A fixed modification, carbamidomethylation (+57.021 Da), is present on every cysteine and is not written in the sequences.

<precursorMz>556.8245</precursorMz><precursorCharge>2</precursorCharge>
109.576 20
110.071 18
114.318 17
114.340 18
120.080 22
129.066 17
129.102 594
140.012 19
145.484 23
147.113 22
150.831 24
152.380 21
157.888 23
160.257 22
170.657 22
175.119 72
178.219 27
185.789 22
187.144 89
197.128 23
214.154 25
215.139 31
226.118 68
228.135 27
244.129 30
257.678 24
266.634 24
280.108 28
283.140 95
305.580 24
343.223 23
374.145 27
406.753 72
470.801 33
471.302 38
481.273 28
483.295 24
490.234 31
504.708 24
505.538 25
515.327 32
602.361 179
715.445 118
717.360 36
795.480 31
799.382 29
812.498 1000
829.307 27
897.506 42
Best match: GDKPISINLR - 0.99
PTMs: none | Elemental formula: C48H85N15O15 | Calculated mass: 1111.6350 Da | Precursor mass error: -0.5 ppm | Share of listed intensity explained: 51% | Backbone bonds with an ion: 6 of 9 | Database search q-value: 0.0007 | Organism: Flavobacterium johnsoniae | Observed mass: 1111.634 Da | Order not shown by the fragments: G1-D2, I7-L9
Peaks accounted for:
- 175.119: y1
- 228.135: internal IN
- 244.129: internal DK
- 283.140: b3-H2O
- 406.753: y7^2+
- 470.801: y8^2+
- 471.302: y8^2+ M+1
- 515.327: y4
- 602.361: y5
- 715.445: y6
- 812.498: y7

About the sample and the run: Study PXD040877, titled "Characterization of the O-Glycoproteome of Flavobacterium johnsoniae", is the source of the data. Material from Flavobacterium johnsoniae UW101 was analysed. Recorded for this sample: strain: UW101; extract: SDS-PAGE gel bands, trypsin digest. Digest: trypsin. Measured on Orbitrap Fusion Lumos.